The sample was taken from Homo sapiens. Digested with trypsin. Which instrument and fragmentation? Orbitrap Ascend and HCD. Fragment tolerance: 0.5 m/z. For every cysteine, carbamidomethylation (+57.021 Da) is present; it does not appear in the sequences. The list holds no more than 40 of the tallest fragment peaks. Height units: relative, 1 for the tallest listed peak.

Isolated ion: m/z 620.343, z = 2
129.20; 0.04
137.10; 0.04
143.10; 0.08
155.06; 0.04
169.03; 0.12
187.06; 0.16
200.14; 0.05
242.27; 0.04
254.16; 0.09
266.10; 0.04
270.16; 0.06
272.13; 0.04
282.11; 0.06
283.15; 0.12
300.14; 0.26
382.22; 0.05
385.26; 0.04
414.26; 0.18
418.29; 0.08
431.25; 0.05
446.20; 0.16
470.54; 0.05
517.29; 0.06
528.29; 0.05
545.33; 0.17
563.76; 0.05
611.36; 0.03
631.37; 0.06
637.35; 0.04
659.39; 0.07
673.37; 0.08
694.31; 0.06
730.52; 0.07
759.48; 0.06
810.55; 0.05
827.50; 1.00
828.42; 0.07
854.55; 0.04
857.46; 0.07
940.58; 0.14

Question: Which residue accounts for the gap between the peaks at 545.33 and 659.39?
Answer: For a gap of 114.06, the match is asparagine (N), with residue mass 114.04.

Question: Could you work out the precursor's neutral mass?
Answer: Neutral mass = 2 × (m/z − 1.00728) = 1238.671 Da.

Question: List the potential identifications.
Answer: EGIIPANYVQK[+8.0142]
Probability: 99%
Other candidates: none in contention

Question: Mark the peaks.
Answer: y(7) at 827.50; b(3) at 300.14; y(7)^2 at 414.26; y(4) at 545.33; b(2) at 187.06; y(8) at 940.58; y(2) at 283.15; b(2)-H2O at 169.03; y(6) at 730.52; y(7) iso1 at 828.42; y(5) at 659.39; b(3)-H2O at 282.11; y(3) at 382.22; y(4)-NH3 at 528.29; a(3) at 272.13; a(4) at 385.26; y(1)-H2O at 137.10; y(2)-NH3 at 266.10; y(1) at 155.06; p-H2O^2 at 611.36

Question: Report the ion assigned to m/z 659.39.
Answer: m/z: 659.39 | Ion: y(5) | Description: the last 5 residues (NYVQK), charge 1+

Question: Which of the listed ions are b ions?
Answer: b2 and b3.

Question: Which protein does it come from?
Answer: Tyrosine-protein kinase CSK (CSK, P41240), residues 57 to 67.